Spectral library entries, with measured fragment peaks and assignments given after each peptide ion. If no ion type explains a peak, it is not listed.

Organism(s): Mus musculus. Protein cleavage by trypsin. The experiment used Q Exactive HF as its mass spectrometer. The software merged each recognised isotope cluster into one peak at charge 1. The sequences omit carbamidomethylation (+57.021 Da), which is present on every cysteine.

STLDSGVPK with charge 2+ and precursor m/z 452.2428
70.065/17 = imm. P
72.081/14 = imm. V
74.060/7 = imm. T
84.081/14 = imm. K-NH3
86.096/80 = imm. L/I
129.102/22 = y1-H2O
130.086/6 = y1-NH3
147.112/22 = y1
161.092/40 = a2
171.076/12 = b2-H2O
189.086/30 = b2
197.128/6 = VP internal
226.154/17 = y2-H2O
227.139/6 = y2-NH3
229.118/5 = LD internal
242.076/5 = DSG-H2O internal
244.165/100 = y2
260.086/4 = DSG internal
284.159/5 = b3-H2O
487.283/18 = y5
602.312/10 = y6
Reliability: 0.99

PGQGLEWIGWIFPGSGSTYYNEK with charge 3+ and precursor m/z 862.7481
186.087/17 = GQ internal
216.114/18 = GW-CO internal
242.112/17 = PGS internal
244.107/42 = GW internal
258.144/20 = y2-H2O
283.140/30 = b3
299.135/19 = PGSG internal
340.161/30 = b4
373.172/19 = y3-NH3
390.198/35 = y3
425.252/16 = a5
453.242/28 = b5
553.261/43 = y4
582.288/61 = b6
592.763/17 = y11-H2O++
601.770/32 = y11++
716.317/38 = y5
768.367/63 = b7
817.362/22 = y6
904.402/19 = y7
938.468/75 = b9
961.427/30 = y8
1105.477/82 = y10
1107.517/38 = b10-NH3
1124.552/48 = b10
1184.523/27 = y11-H2O
1185.499/22 = y11-NH3
1202.527/100 = y11
1207.585/17 = y21-H2O++
Reliability: 0.99